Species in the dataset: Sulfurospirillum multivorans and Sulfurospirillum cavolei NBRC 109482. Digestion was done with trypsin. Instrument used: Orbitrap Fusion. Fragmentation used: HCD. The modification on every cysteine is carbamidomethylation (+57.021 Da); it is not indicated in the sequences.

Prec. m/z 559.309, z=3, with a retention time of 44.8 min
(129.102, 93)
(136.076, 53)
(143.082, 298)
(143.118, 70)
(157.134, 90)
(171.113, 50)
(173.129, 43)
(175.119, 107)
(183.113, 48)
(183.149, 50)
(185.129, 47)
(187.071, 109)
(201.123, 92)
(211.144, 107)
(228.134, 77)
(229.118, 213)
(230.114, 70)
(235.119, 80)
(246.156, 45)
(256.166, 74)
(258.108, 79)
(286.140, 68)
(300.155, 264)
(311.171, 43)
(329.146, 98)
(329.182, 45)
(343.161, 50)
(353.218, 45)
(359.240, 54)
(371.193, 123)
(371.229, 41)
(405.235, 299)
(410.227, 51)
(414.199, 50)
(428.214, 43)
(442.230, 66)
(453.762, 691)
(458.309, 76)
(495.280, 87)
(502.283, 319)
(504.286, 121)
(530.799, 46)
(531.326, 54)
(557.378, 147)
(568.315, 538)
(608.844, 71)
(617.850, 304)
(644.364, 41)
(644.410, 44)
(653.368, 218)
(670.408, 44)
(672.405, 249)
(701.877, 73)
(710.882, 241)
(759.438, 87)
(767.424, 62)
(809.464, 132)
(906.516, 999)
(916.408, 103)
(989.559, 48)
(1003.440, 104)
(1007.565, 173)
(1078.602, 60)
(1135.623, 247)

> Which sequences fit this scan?
AALDAVGATPHDVVIAR
Chance of being right: 99%

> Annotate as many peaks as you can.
{"175.119": "y1", "246.156": "y2", "359.240": "y3", "458.309": "y4", "557.378": "y5", "672.405": "y6", "809.464": "y7", "405.235": "y7++", "906.516": "y8", "453.762": "y8++", "1007.565": "y9", "504.286": "y9++", "1078.602": "y10", "1135.623": "y11", "568.315": "y11++", "617.850": "y12++", "653.368": "y13++", "710.882": "y14++", "767.424": "y15++", "143.082": "b2", "256.166": "b3", "371.193": "b4", "442.230": "b5", "989.559": "y9-H2O", "495.280": "y9-H2O++", "530.799": "y10-H2O++", "608.844": "y12-H2O++", "644.364": "y13-H2O++", "701.877": "y14-H2O++", "143.118": "AV-CO internal", "157.134": "AL-CO internal", "171.113": "AV internal", "185.129": "AL internal", "187.071": "DA internal", "201.123": "LD-CO internal", "228.134": "AVG internal", "229.118": "LD internal", "230.114": "GAT internal", "235.119": "PH internal", "286.140": "DAV internal", "300.155": "ALD internal", "329.182": "VGAT internal", "343.161": "DAVG internal"}

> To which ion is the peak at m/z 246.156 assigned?
Assignment for m/z 246.156: y2, i.e. the last 2 residues (AR), charge 1+.

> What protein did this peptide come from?
Endoribonuclease L-PSP (SMUL_1282, A0AA86DXY3, Sulfurospirillum multivorans), residues 65 to 81.

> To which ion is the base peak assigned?
The annotation at m/z 906.516 is y8, which stands for the last 8 residues (PHDVVIAR), charge 1+.